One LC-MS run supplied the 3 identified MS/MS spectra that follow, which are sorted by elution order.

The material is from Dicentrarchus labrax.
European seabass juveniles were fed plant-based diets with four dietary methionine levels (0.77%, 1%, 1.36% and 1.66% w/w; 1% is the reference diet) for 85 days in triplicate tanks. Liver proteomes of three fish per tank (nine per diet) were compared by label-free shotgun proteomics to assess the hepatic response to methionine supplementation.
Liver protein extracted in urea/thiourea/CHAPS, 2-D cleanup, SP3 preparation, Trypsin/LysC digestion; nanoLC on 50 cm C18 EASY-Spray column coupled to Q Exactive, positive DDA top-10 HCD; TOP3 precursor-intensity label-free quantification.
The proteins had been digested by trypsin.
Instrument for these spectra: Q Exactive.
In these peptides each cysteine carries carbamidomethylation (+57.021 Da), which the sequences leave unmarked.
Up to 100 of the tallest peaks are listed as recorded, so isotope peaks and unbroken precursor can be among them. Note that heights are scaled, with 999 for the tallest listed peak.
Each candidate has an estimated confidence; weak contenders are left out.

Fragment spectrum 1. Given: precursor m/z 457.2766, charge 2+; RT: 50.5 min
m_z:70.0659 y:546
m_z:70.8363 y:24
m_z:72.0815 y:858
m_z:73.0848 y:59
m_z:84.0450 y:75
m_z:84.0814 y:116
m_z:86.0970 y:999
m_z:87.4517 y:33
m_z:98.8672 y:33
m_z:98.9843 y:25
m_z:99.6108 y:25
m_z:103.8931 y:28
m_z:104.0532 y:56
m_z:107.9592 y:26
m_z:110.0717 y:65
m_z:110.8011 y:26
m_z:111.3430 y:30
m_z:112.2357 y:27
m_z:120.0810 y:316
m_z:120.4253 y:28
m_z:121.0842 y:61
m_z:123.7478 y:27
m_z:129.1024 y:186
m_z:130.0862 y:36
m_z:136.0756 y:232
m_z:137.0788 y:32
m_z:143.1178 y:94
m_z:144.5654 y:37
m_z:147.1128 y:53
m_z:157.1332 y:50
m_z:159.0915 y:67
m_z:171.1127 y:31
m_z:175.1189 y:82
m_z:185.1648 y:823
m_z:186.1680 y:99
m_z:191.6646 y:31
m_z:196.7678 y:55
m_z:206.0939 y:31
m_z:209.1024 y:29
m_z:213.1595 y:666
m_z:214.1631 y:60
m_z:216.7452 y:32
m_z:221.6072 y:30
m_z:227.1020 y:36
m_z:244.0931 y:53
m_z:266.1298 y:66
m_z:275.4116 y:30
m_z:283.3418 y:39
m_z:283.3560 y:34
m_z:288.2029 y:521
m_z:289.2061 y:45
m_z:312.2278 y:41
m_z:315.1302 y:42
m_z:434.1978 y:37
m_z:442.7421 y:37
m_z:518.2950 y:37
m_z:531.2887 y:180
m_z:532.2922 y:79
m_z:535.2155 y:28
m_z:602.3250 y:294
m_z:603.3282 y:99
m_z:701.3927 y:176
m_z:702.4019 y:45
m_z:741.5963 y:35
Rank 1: VLVAGADLR - secure
Bond coverage: 5 of 8; Protein's organism: Dicentrarchus labrax; Observed mass: 912.539 Da
Fragment annotation: 175.1189 y1, 288.2029 y2, 531.2887 y5, 602.3250 y6, 701.3927 y7, 213.1595 b2, 312.2278 b3, 185.1648 a2, 143.1178 int VA-CO, 171.1127 int VA, 244.0931 int GAD, 315.1302 int AGAD, 72.0815 imm(V), 86.0970 imm(L/I), 73.0848 imm(V) isotope, 186.1680 a2 isotope, 214.1631 b2 isotope, 289.2061 y2 isotope, 532.2922 y5 isotope, 603.3282 y6 isotope, 702.4019 y7 isotope

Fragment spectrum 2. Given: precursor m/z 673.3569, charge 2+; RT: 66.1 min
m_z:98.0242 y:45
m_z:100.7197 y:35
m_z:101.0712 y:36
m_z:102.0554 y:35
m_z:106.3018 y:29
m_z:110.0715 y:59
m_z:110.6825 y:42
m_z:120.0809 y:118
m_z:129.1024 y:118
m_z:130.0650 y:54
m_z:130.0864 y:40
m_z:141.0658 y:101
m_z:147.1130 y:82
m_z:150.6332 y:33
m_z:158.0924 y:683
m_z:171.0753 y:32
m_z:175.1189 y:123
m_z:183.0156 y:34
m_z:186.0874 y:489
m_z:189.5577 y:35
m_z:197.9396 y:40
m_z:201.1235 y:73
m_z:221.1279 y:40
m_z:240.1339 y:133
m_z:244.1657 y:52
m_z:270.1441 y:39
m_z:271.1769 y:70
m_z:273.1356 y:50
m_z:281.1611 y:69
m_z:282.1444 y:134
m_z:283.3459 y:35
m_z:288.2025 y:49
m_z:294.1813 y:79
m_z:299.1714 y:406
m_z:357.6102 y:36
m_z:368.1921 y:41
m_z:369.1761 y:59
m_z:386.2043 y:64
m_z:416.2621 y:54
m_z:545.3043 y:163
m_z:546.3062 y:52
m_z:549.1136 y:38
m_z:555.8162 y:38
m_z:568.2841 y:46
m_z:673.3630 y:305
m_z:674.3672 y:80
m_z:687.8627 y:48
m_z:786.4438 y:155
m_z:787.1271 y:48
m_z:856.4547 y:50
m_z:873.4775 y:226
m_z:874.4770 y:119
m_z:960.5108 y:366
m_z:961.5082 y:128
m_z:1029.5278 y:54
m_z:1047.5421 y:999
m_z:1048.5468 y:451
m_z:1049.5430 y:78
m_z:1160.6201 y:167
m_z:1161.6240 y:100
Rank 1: NALSSSLQEQLR - secure
Bond coverage: 9 of 11; Protein's organism: Dicentrarchus labrax; Observed mass: 1344.699 Da
Fragment annotation: 175.1189 y1, 288.2025 y2, 416.2621 y3, 545.3043 y4, 786.4438 y6, 873.4775 y7, 960.5108 y8, 1047.5421 y9, 1160.6201 y10, 186.0874 b2, 299.1714 b3, 386.2043 b4, 856.4547 y7-NH3, 1029.5278 y9-H2O, 281.1611 b3-H2O, 282.1444 b3-NH3, 368.1921 b4-H2O, 369.1761 b4-NH3, 158.0924 a2, 271.1769 a3, 201.1235 int LS, 101.0712 imm(Q), 102.0554 imm(E), 546.3062 y4 isotope, 874.4770 y7 isotope, 961.5082 y8 isotope, 1048.5468 y9 isotope, 1049.5430 y9 2nd isotope, 1161.6240 y10 isotope

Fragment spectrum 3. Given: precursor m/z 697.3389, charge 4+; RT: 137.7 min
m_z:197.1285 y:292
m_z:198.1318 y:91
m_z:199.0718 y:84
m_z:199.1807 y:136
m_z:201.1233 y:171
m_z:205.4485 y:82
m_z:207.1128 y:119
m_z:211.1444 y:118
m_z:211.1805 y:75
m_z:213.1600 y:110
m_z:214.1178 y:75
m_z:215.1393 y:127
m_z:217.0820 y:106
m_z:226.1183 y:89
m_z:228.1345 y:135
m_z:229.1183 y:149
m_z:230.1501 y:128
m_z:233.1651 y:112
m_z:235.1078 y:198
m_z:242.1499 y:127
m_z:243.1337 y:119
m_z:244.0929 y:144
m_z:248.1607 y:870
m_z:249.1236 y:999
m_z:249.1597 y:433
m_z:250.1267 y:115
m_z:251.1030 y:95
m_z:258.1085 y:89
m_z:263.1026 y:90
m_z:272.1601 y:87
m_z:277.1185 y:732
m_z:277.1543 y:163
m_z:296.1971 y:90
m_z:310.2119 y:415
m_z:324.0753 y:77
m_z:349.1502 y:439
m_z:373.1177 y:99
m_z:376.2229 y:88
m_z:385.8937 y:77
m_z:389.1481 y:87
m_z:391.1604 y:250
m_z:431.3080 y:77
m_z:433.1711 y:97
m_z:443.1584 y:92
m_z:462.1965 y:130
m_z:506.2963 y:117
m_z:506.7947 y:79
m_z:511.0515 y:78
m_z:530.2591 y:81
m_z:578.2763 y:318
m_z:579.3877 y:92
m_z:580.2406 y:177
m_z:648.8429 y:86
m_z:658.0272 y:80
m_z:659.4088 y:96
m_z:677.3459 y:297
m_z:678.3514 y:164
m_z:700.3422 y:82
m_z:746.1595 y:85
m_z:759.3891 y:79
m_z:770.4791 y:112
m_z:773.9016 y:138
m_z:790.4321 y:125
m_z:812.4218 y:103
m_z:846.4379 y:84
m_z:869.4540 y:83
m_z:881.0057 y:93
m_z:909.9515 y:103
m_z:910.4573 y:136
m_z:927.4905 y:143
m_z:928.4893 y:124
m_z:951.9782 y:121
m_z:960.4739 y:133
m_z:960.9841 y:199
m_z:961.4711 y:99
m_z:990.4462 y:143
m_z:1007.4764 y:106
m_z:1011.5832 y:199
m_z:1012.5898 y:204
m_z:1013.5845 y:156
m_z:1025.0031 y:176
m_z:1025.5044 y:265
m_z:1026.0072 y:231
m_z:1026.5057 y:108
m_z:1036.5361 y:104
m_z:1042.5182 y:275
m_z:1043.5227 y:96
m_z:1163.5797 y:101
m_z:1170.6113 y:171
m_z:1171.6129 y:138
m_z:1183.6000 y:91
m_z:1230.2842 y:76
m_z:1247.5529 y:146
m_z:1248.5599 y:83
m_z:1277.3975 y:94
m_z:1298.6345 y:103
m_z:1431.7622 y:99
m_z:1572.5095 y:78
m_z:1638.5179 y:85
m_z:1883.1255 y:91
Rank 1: FENAYIETCLDFIKDHLVNTDTK - secure
Bond coverage: 13 of 22; Protein's organism: Dicentrarchus labrax; Observed mass: 2785.326 Da
Fragment annotation: 248.1607 y2, 578.2763 y5, 677.3459 y6, 790.4321 y7, 927.4905 y8, 1042.5182 y9, 1170.6113 y10, 909.9515 y15++, 960.4739 y16++, 1025.0031 y17++, 277.1185 b2, 391.1604 b3, 462.1965 b4, 230.1501 y2-H2O, 910.4573 y8-NH3, 951.9782 y16-NH3++, 990.4462 b16-NH3++, 249.1236 a2, 349.1502 int NAY, 389.1481 int CLD, 250.1267 a2 isotope, 678.3514 y6 isotope, 928.4893 y8 isotope, 960.9841 y16++ isotope, 1025.5044 y17++ isotope, 1026.0072 y17++ 2nd isotope, 1026.5057 y17++ 3rd isotope, 1043.5227 y9 isotope, 1171.6129 y10 isotope